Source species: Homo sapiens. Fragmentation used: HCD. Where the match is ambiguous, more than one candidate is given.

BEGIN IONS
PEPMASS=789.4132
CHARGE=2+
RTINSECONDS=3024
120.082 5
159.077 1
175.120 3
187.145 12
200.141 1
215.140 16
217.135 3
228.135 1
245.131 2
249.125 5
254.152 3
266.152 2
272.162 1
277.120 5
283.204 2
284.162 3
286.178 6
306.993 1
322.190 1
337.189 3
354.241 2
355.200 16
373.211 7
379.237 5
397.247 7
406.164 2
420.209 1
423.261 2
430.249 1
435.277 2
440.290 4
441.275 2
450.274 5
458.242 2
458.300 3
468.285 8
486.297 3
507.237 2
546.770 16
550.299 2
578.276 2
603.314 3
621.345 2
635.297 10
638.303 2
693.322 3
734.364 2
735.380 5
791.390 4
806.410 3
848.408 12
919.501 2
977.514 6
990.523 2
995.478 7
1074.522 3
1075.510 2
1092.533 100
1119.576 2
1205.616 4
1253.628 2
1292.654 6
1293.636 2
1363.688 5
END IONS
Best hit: TLASLPFGGVGASGMGR (confidence 99%)
Calculated monoisotopic mass: 1576.8032 Da
Error: +5.5 ppm
Matched intensity: 75%
Bond coverage: 13 of 16
Protein: Aldehyde dehydrogenase family 3 member B1 (ALDH3B1, P43353)
Residues: 396-412
Taxon: Homo sapiens
Fragment ions:
120.082  imm. F
159.077  internal AS
175.120  y(1)
187.145  a(2)
215.140  b(2)
217.135  internal PF-CO
228.135  internal VGA
245.131  internal PF
254.152  internal LAS-H2O
272.162  internal LAS
286.178  b(3)
355.200  b(4)-H2O
373.211  b(4)
420.209  y(4)
458.242  internal PFGGV
458.300  a(5)
468.285  b(5)-H2O
486.297  b(5)
507.237  y(5)
546.770  y(12)^2+
578.276  y(6)
603.314  y(13)^2+
635.297  y(7)
734.364  y(8)
791.390  y(9)
848.408  y(10)
995.478  y(11)
1074.522  y(12)-H2O
1075.510  y(12)-NH3
1092.533  y(12)
1205.616  y(13)
1292.654  y(14)
1363.688  y(15)